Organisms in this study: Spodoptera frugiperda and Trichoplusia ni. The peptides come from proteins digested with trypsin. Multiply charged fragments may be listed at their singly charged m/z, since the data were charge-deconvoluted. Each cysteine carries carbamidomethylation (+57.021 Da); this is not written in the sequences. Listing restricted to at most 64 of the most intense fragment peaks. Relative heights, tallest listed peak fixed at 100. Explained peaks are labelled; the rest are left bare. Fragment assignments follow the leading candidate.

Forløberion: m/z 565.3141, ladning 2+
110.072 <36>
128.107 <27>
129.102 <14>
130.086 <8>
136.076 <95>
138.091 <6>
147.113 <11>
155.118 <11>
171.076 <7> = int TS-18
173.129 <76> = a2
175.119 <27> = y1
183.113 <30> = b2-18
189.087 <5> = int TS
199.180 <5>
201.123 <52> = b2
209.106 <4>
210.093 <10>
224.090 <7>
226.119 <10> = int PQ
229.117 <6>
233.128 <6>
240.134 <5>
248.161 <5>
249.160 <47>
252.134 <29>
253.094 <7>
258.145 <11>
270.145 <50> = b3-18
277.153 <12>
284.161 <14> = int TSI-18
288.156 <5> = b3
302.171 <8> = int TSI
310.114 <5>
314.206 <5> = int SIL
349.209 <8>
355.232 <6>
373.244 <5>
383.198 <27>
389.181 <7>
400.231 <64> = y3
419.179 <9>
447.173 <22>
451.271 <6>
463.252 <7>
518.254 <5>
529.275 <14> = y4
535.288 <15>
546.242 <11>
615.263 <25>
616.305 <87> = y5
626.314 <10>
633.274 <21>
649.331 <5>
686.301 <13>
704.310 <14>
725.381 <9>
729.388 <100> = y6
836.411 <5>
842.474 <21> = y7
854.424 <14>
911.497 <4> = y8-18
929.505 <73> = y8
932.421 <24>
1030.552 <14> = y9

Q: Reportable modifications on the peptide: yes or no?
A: None.

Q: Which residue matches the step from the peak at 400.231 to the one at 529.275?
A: Difference 129.044, in line with glutamate (E) (residue mass 129.043).

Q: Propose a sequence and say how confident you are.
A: VTSILSEPQR
Probability: 0.99

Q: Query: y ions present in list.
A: y1, y3, y4, y5, y6, y7, y8 and y9.

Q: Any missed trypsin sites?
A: Missed sites: 0.